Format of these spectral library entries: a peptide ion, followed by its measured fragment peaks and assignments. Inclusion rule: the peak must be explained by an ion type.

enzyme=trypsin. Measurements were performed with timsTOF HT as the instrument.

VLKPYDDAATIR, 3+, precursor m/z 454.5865
389.247	349	y3
442.281	164	y4-H2O
460.286	999	y4
491.178	604	int(PYDD)
511.252	963	y9++
531.326	261	y5
601.380	140	b5
646.354	455	y6
761.381	550	y7
831.415	102	b7
924.439	363	y8
1021.491	980	y9
1149.593	271	y10
Match confidence: almost certain

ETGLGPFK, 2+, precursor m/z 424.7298
294.181	66	y2
302.148	68	int(GPF)
383.189	88	b4-H2O
391.232	195	y3
448.256	981	y4
561.342	275	y5
618.362	999	y6
719.410	129	y7
Match confidence: almost certain

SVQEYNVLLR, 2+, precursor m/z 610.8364
288.203	60	y2
315.162	47	b3
401.289	330	y3
444.207	129	b4
500.351	110	y4
589.256	72	b5-H2O
607.269	27	b5
614.400	433	y5
760.440	56	y6-NH3
777.464	819	y6
802.366	49	b7-H2O
888.482	50	y7-H2O
906.503	788	y7
1016.551	999	y8-H2O
1017.533	209	y8-NH3
1034.565	836	y8
Match confidence: almost certain